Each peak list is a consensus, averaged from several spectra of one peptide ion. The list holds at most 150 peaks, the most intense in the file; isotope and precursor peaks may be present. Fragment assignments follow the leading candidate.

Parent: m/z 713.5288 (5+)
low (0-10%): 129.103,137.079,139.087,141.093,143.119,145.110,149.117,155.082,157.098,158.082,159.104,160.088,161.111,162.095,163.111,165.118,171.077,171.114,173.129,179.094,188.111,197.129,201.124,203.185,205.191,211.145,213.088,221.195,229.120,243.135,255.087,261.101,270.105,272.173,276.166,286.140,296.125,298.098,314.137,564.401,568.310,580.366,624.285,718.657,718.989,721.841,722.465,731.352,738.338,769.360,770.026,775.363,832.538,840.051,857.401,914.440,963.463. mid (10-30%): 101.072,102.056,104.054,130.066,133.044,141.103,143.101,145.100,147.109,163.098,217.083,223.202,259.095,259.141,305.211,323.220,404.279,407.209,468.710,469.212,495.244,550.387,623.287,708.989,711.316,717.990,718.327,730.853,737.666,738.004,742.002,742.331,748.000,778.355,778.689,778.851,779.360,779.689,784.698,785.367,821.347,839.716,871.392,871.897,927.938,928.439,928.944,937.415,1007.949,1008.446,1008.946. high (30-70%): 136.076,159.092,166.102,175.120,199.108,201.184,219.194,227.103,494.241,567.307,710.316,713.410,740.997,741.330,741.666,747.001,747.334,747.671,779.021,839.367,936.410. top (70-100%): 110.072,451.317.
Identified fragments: y1 +R 175.12; y2 +T 276.17; y3 +M 407.21; y4 +S 494.24; y5 +E 623.29; y6 +S 710.32; y7 +E 839.37; y8 +P 936.41; y8++ 468.71; y13++ 775.36; b2 +[iTRAQ8plex]-FD 567.31; b10++ 778.36; b11++ +W 871.39; b12++ +L 927.94; b13++ +C[Carbamidomethyl] 1007.95; b14+++ +H 717.99; b15+++ +S 747.00; b16+++ +L 784.70; y2-NH3 259.14; y7-H2O 821.35; b10-H2O++ 769.36; internal-SL-CO 173.13; internal-PE-CO 199.11; internal-SL 201.12; internal-LP 211.15; internal-PD 213.09; internal-ES 217.08; internal-PE 227.10; internal-C[Carbamidomethyl]H-CO 270.11; internal-PES-H2O 296.13; internal-C[Carbamidomethyl]H 298.10; internal-PES 314.14; imm E 102.06; imm M 104.05; imm H 110.07; imm C(cam) 133.04; imm Y 136.08; imm W 159.09; whole tag 305.21; imm Y iso1 137.08; y8++ iso1 469.21; y4 iso1 495.24; b2 iso1 568.31; y5 iso1 624.29; y6 iso1 711.32; b14+++ iso1 718.33; b14+++ iso2 718.66; b14+++ iso3 718.99; b15+++ iso1 747.33; b15+++ iso2 747.67; b15+++ iso3 748.00; b10++ iso1 778.85; b10++ iso2 779.36; b11++ iso1 871.90; b12++ iso1 928.44; b12++ iso2 928.94; y8 iso1 937.42; b13++ iso1 1008.45; b13++ iso2 1008.95
Peptide: [iTRAQ8plex]-FDFPDRDDENWLC[Carbamidomethyl]HSLYLPESESMTR
Confidence: 99%
Monoisotopic mass: 3562.6076 Da
Intensity explained: 58%
Bond coverage: 16 of 25
Protein: Succinate dehydrogenase flavoprotein subunit (sdhA, P0AC41)
Protein positions: 543-568
Order not fixed by the main ion series: F1-D2, F3-N10, Y17-L18

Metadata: Sample organism: Escherichia coli. How were the ions fragmented? By HCD.